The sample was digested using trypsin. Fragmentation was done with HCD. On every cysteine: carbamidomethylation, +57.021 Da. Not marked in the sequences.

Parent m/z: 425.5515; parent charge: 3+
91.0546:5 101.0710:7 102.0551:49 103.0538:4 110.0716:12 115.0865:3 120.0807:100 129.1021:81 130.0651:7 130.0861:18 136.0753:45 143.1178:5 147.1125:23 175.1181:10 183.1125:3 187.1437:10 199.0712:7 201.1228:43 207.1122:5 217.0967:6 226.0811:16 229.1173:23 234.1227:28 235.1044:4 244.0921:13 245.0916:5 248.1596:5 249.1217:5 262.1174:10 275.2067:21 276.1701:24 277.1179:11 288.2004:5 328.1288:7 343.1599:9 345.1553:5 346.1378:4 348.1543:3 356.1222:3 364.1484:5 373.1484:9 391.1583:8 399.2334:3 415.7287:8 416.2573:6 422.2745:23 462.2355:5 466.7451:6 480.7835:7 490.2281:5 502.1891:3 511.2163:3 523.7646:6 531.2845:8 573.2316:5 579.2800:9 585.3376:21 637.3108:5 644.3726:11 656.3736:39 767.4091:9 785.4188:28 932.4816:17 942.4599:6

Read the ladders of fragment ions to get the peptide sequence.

The neutral mass of the precursor (m/z 425.5515, 3+) is 1273.633 Da.

The y-ion series, read from the C-terminus, with a start of 19.018 (water plus a proton):
y1 147.1125: +128.0947 = K
y2 275.2067: +128.0942 = K
y3 422.2745: +147.0678 = F
y4 585.3376: +163.0631 = Y
y5 656.3736: +71.0360 = A
y6 785.4188: +129.0452 = E
y7 932.4816: +147.0628 = F
Beyond the last y ion, up to the whole peptide (MH+): 342.16 = a gap that this step does not resolve

b-ion ladder, read starting at the N-terminus, from a single proton (1.007):
b2 229.1173: +228.1100 = possibly D + L/I, or E + V, or M + P (order not shown)
b3 343.1599: +114.0426 = N
b4 490.2281: +147.0682 = F

From these steps alone: [228.1100]NFEAYFKK.

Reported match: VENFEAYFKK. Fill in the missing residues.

VE accounts for the 228.1100 gap (calc. 228.111).
Total: 1273.634 Da calculated, 1273.633 Da from the precursor.

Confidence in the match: very strong, 99%
Fragment annotation: {"Imm-E": 102.0551, "Imm-F": 120.0807, "y1-18": 129.1021, "y1-17": 130.0861, "Imm-Y": 136.0753, "y1": 147.1125, "a2": 201.1228, "internal AY-28": 207.1122, "internal EN-18": 226.0811, "b2": 229.1173, "internal NF-28": 234.1227, "internal AY": 235.1044, "internal EN": 244.0921, "internal FE-28": 249.1217, "internal NF": 262.1174, "y2": 275.2067, "internal FK": 276.1701, "internal FE": 277.1179, "b3": 343.1599, "internal EAY-18": 346.1378, "internal FEA": 348.1543, "internal EAY": 364.1484, "internal ENF-18": 373.1484, "internal ENF": 391.1583, "y3": 422.2745, "a4": 462.2355, "y7(2+)": 466.7451, "b4": 490.2281, "internal FEAY": 511.2163, "y8(2+)": 523.7646, "y9-18(2+)": 579.2800, "y4": 585.3376, "y5": 656.3736, "y6-18": 767.4091, "y6": 785.4188, "y7": 932.4816}